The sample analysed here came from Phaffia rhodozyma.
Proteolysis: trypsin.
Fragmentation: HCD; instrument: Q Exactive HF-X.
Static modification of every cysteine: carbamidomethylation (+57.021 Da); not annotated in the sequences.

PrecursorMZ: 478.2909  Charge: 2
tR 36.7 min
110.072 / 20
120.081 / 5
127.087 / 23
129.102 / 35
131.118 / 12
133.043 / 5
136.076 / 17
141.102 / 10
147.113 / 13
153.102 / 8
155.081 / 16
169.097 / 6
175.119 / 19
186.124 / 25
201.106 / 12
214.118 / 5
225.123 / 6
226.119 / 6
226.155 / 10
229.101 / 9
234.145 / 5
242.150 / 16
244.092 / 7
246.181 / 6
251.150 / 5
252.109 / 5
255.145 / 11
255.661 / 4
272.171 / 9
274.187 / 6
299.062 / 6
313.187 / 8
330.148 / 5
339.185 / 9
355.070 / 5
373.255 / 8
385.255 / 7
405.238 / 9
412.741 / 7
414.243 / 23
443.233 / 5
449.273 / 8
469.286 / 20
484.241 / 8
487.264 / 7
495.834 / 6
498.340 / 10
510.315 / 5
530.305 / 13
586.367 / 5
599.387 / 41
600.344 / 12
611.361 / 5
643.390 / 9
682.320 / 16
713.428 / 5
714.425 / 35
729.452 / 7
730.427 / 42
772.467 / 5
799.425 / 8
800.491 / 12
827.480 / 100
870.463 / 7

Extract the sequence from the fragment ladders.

The neutral mass of the precursor (m/z 478.2909, 2+) is 954.567 Da.

y series, read from the C-terminus, starting from water plus a proton (19.018):
y1 175.119: +156.101 = R
y2 272.171: +97.052 = P
y3 385.255: +113.084 = L/I
y4 498.340: +113.085 = L/I
y5 599.387: +101.047 = T
y6 730.427: +131.040 = M
y7 827.480: +97.053 = P
MH+ minus the last y ion: 128.09 = K

The match is the peptide KPMTLLPR. Its calculated mass is 954.568 Da. Note that the steps do not separate L from I.

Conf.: 99%
Peak assignments: y1 at 175.119 | b2 at 226.155 | y2-NH3 at 255.145 | y2 at 272.171 | internal-PMT at 330.148 | b3-H2O at 339.185 | y3 at 385.255 | y7-H2O++ at 405.238 | y7++ at 414.243 | internal-PMTL at 443.233 | precursor-H2O++ at 469.286 | y4 at 498.340 | y5 at 599.387 | y6 at 730.427 | y7 at 827.480
Apparently also in the isolation window: GDALLNTPR (2+), giving b3 at 244.092 | y4 at 487.264 | y5 at 600.344 | y6 at 713.428